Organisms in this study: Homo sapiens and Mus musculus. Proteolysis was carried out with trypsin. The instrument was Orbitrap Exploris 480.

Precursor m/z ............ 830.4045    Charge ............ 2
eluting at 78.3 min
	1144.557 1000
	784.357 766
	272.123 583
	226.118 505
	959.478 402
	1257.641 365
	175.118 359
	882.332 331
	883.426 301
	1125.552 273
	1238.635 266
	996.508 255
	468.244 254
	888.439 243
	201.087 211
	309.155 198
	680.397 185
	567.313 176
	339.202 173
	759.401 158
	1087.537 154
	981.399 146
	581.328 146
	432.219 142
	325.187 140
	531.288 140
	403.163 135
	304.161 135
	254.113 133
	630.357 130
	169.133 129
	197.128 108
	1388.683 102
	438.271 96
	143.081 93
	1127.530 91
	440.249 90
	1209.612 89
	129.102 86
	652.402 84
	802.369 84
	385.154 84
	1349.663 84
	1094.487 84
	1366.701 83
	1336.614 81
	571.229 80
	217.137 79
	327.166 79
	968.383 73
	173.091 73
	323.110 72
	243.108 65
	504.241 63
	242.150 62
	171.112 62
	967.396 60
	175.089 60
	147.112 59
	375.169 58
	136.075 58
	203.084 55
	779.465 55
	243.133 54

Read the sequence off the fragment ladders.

Precursor (2+) at m/z 830.4045: neutral mass 1658.794 Da.

y ions: C-terminus first, starting mass water plus a proton (19.018):
y1 175.118: +156.100 = R
y2 304.161: +129.043 = E
y3 432.219: +128.058 = Q
y4 531.288: +99.069 = V
y5 630.357: +99.069 = V
y6 759.401: +129.044 = E
y7 888.439: +129.038 = E
y8 959.478: +71.039 = A
y9 1087.537: +128.059 = Q
y10 1144.557: +57.020 = G
y11 1257.641: +113.084 = L/I
y12 1388.683: +131.042 = M
Remaining mass between the last y ion and MH+: 271.12 = a mass that would fit D + R

b series (read from the N-terminus; start 1.007, a proton):
b2 201.087: +200.080 = a mass that would fit A + E
b3 272.123: +71.036 = A
b4 403.163: +131.040 = M

What the steps support is <gap 200.080>AMLGQAEEVVQER; they leave the rest open. L is written for L/I.

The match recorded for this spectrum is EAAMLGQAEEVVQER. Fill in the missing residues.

- EA: calculated 200.080, observed 200.080
The peptide's calculated mass is 1658.793 Da.

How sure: 99%
Fragment ions:
143.081 → internal AA
171.112 → internal LG
173.091 → a_2
175.089 → internal AM-CO
175.118 → y_1
201.087 → b_2
203.084 → internal AM
254.113 → b_3-H2O
272.123 → b_3
304.161 → y_2
375.169 → a_4
385.154 → b_4-H2O
403.163 → b_4
432.219 → y_3
531.288 → y_4
630.357 → y_5
759.401 → y_6
888.439 → y_7
959.478 → y_8
1087.537 → y_9
1127.530 → y_10-NH3
1144.557 → y_10
1257.641 → y_11
1388.683 → y_12